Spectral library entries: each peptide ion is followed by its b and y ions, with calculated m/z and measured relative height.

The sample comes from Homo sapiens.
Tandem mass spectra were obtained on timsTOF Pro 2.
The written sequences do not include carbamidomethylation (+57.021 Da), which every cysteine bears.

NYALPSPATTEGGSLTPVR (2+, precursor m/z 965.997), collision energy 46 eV
278.11 92 b2
349.15 94 b3
462.23 59 b4
915.49 74 y9
1285.67 45 y13
1372.71 100 y14
1469.76 37 y15

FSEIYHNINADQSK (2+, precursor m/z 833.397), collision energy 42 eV
235.11 52 b2
364.15 50 b3
477.23 32 y4
477.23 54 b4
548.27 44 y5
640.30 93 b5
662.31 81 y6
775.39 44 y7
777.36 100 b6
889.44 50 y8
891.40 40 b7
1004.48 75 b8
1026.50 55 y9
1118.53 53 b9
1189.56 24 y10
1189.56 56 b10
1302.64 70 y11
1519.68 50 b13

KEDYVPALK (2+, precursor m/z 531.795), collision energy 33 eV
428.29 40 y4
527.36 67 y5
635.30 100 b5
732.36 45 b6
934.49 62 y8

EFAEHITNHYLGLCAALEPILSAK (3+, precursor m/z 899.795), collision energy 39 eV
305.18 43 y3
348.16 33 b3
418.27 30 y4
531.35 31 y5
540.25 62 b9++
586.82 70 y11++
614.26 23 b5
621.78 63 b10++
628.40 53 y6
643.36 32 y12++
678.32 62 b11++
706.83 48 b12++
727.34 24 b6
728.42 55 y14++
757.45 30 y7
763.38 78 b13++
809.95 57 y15++
843.39 100 b14++
870.53 31 y8
878.91 39 b15++
914.43 60 b16++
935.50 52 y17++
941.57 22 y9
942.43 47 b8
970.97 23 b17++
986.02 32 y18++
1012.60 4 y10
1035.49 64 b18++
1042.56 43 y19++
1079.49 33 b9
1111.09 32 y20++
1172.63 30 y11
1242.55 23 b10
1342.74 4 y13

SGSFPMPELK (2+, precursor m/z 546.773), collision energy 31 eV
389.24 56 y3
486.29 42 y4
607.25 34 b6
617.33 38 y5
704.31 25 b7
714.39 100 y6
861.45 32 y7
948.49 24 y8

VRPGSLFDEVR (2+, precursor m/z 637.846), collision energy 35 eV
274.19 61 y2
403.23 53 y3
610.37 24 b6
865.44 29 y7
872.46 100 b8
922.46 59 y8
1001.51 57 b9
1019.52 48 y9
1100.57 42 b10

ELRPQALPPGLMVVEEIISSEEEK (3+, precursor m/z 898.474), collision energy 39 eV
530.30 100 b10++
534.24 67 y4
586.84 75 b11++
596.78 70 y10++
621.27 74 y5
624.35 34 b5
652.36 50 b12++
695.38 51 b6
701.90 69 b13++
708.30 31 y6
751.43 94 b14++
808.47 42 b7
821.39 72 y7
934.47 58 y8
937.02 42 b17++
943.48 36 y17++
993.56 45 b18++
1059.59 45 b10
1063.52 58 y9
1172.68 5 b11
1192.56 68 y10
1291.63 36 y11
1402.79 50 b13

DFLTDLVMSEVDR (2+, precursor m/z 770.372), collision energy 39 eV
263.10 68 b2
290.15 67 y2
376.19 45 b3
477.23 56 b4
518.26 40 y4
592.26 60 b5
605.29 100 y5
705.35 71 b6
736.33 97 y6
804.41 22 b7
835.40 30 y7
935.45 17 b8
948.48 30 y8
1063.51 49 y9
1164.56 66 y10
1277.64 69 y11

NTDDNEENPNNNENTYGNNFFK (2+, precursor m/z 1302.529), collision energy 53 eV
669.34 49 y5
726.36 100 y6
990.47 24 y8
1104.51 38 y9
1257.46 8 b11

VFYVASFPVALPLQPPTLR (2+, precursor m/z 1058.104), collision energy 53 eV
247.14 66 b2
410.21 100 b3
583.36 47 y5
667.34 55 b6
814.41 49 b7
921.55 53 y8
1105.67 8 y10
1301.79 86 y12

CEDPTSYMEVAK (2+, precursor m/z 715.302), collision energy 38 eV
290.08 65 b2
405.11 100 b3
446.26 53 y4
577.30 42 y5
740.36 50 y6
827.40 47 y7
928.44 39 y8
1025.50 23 y9
1113.39 33 b9
1140.52 31 y10

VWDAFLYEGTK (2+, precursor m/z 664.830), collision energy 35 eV
305.18 49 y3
434.22 29 y4
597.29 100 y5
619.29 28 b5
710.37 31 y6
732.37 27 b6
857.44 46 y7
928.48 14 y8
1043.50 25 y9
1229.58 22 y10